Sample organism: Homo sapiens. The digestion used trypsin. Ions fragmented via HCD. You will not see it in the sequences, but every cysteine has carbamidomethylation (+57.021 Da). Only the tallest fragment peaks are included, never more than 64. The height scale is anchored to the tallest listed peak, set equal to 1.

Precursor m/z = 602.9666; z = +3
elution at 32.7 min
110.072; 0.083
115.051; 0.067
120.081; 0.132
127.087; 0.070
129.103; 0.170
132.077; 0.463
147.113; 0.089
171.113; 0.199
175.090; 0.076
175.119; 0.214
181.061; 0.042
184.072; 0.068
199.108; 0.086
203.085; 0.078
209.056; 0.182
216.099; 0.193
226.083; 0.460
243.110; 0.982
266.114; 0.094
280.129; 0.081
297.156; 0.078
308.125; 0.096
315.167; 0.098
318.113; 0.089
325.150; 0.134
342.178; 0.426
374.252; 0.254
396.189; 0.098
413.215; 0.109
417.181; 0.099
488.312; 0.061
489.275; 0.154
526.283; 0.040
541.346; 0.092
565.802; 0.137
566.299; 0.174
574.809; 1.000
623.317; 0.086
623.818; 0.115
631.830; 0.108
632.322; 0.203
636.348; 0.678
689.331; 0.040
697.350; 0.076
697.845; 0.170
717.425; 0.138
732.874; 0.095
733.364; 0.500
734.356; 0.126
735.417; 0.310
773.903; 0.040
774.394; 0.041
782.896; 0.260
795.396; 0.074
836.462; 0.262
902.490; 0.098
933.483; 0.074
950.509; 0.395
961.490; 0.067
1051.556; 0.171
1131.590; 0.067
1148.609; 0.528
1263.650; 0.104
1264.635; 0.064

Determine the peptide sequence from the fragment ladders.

Precursor: m/z 602.9666; charge: 3+; neutral mass: 1805.878 Da.

From the C-terminus, the y series, with water plus one proton (19.018) as its origin:
y1 175.119: +156.101 = R
y3 374.252: +199.133 = a gap (could be A + K, in either order)
y4 489.275: +115.023 = D
y5 636.348: +147.073 = F
y6 735.417: +99.069 = V
y7 836.462: +101.045 = T
y8 950.509: +114.047 = N
y9 1051.556: +101.047 = T
y10 1148.609: +97.053 = P
Last y ion to MH+: 658.28 = an open gap

With a proton (1.007) as the starting point, the b ladder from the N-terminus reads:
b2 243.110: +242.103 = a gap (could be N + Q, in either order)
b3 342.178: +99.068 = V
b4 413.215: +71.037 = A

The complement of y 1148.609 lies 246.07 from b 413.215: a gap (could be D + M, in either order)

Putting the steps together: <242.103>VA<246.07>PTNTVFD<199.133>R. This is not a full sequence.

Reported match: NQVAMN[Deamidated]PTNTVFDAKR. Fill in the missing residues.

Gap 242.103 -> NQ (242.102)
Gap 246.07 -> MN[Deamidated] (246.067)
Gap 199.133 -> AK (199.132)
Its calculated mass is 1805.873 Da, and the precursor gives 1805.878.

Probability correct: 99%
Fragment matches:
- y1, 175.12
- y3, 374.25
- y4, 489.28
- y5, 636.35
- y6, 735.42
- y7, 836.46
- y8, 950.51
- y9, 1051.56
- y9++, 526.28
- y10, 1148.61
- y10++, 574.81
- y11++, 632.32
- y12++, 697.85
- y13++, 733.36
- y14++, 782.90
- b2, 243.11
- b3, 342.18
- b4, 413.22
- y8-NH3, 933.48
- y10-NH3, 1131.59
- y10-H2O++, 565.80
- y10-NH3++, 566.30
- y11-H2O++, 623.32
- y12-NH3++, 689.33
- b2-NH3, 226.08
- b3-NH3, 325.15
- b4-NH3, 396.19
- VA internal, 171.11
- AM-CO internal, 175.09
- PT internal, 199.11
- AM internal, 203.09
- TN internal, 216.10
- NTV-H2O internal, 297.16
- NTV internal, 315.17
- AMN[Deamidated] internal, 318.11
- VAMN[Deamidated] internal, 417.18
- F immonium, 120.08
- y11-H2O++ iso1, 623.82